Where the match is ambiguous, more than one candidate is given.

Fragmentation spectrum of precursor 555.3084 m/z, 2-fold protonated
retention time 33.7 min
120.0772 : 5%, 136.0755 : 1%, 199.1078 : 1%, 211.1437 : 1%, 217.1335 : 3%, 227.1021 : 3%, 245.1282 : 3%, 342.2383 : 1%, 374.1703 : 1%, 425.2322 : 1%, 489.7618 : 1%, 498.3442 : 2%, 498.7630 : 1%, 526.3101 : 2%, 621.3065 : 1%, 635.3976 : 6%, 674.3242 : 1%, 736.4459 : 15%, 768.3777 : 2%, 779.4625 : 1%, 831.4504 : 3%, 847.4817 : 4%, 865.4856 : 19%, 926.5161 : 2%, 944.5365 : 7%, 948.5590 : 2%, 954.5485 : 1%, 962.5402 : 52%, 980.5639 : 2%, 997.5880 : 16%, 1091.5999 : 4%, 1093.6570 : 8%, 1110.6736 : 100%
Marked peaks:
- 342.2383: y3
- 498.3442: y4
- 635.3976: y5
- 736.4459: y6
- 865.4856: y7
- 962.5402: y8
- 245.1282: b2
- 374.1703: b3
- 768.3777: b6
- 489.7618: b8²⁺
- 847.4817: y7-H2O
- 944.5365: y8-H2O
- 217.1335: a2
- 199.1078: internal PE-CO
- 211.1437: internal PL
- 227.1021: internal PE
- 621.3065: internal PETHR
Sequence: FPETHRPLL (0.99)
Elemental formula: C52H80N14O13; Precursor error: -0.6 ppm; Matched intensity: 45%; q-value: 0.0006; Source protein: Mesoderm-specific transcript homolog protein (MEST, Q5EB52); Protein's organism: Homo sapiens; Stretches of unproven order: P7-L8

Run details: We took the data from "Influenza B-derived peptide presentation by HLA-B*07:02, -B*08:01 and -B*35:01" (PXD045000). Sample: Homo sapiens. Take into account that no protease digestion was applied to these peptides. The data come from Q Exactive.